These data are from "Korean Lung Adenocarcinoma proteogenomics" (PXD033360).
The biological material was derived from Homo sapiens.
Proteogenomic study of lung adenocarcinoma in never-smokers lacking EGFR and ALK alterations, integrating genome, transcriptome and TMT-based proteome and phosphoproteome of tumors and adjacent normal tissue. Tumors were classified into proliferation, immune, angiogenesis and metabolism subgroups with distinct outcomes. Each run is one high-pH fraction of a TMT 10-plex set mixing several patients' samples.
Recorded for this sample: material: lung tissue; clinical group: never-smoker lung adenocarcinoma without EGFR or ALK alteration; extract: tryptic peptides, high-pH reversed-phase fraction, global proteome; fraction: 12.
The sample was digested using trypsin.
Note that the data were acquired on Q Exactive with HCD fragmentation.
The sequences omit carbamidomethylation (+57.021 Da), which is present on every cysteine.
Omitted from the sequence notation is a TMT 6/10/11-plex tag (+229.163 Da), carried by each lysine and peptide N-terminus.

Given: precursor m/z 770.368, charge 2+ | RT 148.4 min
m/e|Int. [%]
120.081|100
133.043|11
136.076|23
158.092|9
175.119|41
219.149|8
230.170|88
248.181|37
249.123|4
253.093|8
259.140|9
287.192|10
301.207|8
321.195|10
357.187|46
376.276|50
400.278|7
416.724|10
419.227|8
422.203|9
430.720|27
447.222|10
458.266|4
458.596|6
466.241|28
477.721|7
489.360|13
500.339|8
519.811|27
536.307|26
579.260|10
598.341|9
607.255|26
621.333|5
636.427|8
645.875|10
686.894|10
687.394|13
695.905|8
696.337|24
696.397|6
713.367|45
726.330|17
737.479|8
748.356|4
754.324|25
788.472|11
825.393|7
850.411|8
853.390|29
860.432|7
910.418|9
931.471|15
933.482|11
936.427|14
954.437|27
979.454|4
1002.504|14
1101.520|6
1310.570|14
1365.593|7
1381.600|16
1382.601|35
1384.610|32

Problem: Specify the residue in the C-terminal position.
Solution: Arginine, written R.

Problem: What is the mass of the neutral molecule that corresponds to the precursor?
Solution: 1538.721 Da [(m/z − 1.00728) × 2].

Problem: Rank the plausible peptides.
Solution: GCCFVTFYTR, 0.99

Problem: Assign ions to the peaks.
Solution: 120.08 imm(F) | 133.04 imm(C(cam)) | 136.08 imm(Y) | 158.09 y1-NH3 | 175.12 y1 | 230.17 cleaved tag | 259.14 y2-NH3 | 287.19 b1 | 419.23 a2 | 422.20 y3-NH3 | 447.22 b2 | 579.26 a3 | 607.26 b3 | 726.33 a4 | 754.32 b4 | 825.39 a5 | 853.39 b5 | 933.48 y7 | 936.43 b6-H2O | 954.44 b6

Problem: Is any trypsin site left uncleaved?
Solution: None were missed.

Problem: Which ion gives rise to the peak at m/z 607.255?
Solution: That's b3 at m/z 607.255, in other words the first 3 residues (GCC), charge 1+.

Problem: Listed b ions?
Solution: b1, b2, b3, b4, b5 and b6.

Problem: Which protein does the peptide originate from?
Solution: CUGBP Elav-like family member 1 (CELF1, Q92879), residues 60 to 69 (shared; other genes: 1).